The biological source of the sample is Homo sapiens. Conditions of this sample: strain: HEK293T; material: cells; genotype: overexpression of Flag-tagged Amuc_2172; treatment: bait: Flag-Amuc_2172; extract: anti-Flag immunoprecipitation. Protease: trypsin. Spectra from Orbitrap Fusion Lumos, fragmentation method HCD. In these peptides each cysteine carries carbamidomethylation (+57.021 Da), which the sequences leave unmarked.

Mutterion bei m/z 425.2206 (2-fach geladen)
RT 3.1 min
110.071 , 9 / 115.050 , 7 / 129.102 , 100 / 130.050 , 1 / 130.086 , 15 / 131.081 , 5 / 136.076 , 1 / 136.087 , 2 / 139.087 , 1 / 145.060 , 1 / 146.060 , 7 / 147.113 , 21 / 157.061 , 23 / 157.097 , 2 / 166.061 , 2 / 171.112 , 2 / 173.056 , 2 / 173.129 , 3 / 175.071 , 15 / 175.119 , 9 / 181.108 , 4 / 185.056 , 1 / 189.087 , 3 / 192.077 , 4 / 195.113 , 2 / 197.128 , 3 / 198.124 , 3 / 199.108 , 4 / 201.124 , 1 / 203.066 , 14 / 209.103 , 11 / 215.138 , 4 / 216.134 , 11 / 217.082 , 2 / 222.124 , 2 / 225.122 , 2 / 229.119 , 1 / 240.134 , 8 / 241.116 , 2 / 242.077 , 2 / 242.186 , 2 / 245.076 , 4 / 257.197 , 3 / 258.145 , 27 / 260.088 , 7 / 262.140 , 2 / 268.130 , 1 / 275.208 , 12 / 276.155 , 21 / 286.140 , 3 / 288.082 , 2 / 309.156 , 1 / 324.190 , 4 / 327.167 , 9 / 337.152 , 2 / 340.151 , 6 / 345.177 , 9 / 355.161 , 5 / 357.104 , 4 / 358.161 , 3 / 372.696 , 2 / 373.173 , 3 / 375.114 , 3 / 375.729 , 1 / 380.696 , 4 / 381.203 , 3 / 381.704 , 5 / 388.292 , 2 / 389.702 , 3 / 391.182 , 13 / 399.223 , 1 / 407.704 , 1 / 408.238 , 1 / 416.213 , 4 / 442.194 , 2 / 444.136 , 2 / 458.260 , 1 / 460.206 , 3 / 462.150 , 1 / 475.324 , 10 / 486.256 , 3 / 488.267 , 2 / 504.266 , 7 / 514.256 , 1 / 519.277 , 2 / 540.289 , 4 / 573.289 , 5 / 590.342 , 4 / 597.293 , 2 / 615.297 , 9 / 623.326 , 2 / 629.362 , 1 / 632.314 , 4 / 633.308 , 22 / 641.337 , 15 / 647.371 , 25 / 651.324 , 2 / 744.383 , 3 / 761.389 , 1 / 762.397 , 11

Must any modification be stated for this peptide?
Nope.

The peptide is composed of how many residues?
Peptide length = 8 residues.

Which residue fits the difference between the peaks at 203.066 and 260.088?
The gap equals 57.022 and corresponds to glycine (G), which has a residue mass of 57.021.

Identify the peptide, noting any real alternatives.
SDGDSIKK
Confidence: 99%
Runners-up: n/a

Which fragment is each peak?
y1-18 129.102; y6 647.371; y1 147.113; a2 175.071; y1-17 130.086; b2 203.066; y2 275.208; y7 762.397; y4 475.324; b3 260.088; y7^2+ 381.704; b4-18 357.104; p-18^2+ 416.213; y6^2+ 324.190; b4 375.114; int GDSI 373.173; y7-18 744.383; y2-18 257.197; b3-18 242.077; y7-18^2+ 372.696; int DGD 288.082; y3 388.292; b5-18 444.136; y6-18 629.362; b2-18 185.056; b5 462.150

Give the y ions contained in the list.
y1, y2, y3, y4, y6 and y7.

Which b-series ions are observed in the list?
b2, b3, b4 and b5.

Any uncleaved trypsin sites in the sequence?
1 skipped, after K7.